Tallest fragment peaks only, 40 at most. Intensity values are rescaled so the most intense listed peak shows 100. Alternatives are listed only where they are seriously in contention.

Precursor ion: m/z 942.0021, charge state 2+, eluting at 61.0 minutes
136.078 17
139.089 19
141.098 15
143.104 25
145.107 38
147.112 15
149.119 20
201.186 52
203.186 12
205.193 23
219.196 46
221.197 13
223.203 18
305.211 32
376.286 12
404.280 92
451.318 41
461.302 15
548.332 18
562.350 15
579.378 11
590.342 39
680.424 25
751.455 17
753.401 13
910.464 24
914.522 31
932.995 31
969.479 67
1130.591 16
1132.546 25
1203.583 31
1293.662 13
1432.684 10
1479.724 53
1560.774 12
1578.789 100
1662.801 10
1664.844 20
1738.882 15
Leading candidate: [+304.2054]-VGEYTDYATQK[+304.2054]
Probability: 99%
Other possibilities: none in contention
PTMs: an iTRAQ 8-plex tag on the N-terminus and an iTRAQ 8-plex tag on K11
Elemental formula: C70[13C]14H131N19[15N]2O27
Theoretical neutral mass: 1881.9934 Da
Share of listed intensity explained: 55%
Bond coverage: 9 of 10
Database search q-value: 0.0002
Neutral mass: 1881.990 Da
Order not shown by the fragments: T5-D6
Peak identities: {"451.318": "y1", "579.378": "y2", "680.424": "y3", "751.455": "y4", "914.522": "y5", "1130.591": "y7", "1293.662": "y8", "1479.724": "y10", "404.280": "b1", "461.302": "b2", "590.342": "b3", "753.401": "b4", "969.479": "b6", "1132.546": "b7", "1203.583": "b8", "1432.684": "b10", "376.286": "a1", "562.350": "a3", "932.995": "prec-H2O^2", "136.078": "imm. Y", "305.211": "whole tag"}

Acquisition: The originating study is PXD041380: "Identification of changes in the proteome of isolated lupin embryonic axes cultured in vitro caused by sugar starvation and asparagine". Species in the dataset: Lupinus albus and Lupinus mutabilis. Sample conditions: material: embryonic axes; time: 96 h in vitro culture; medium: Heller medium. The digestion used trypsin. Instrument used: Q Exactive.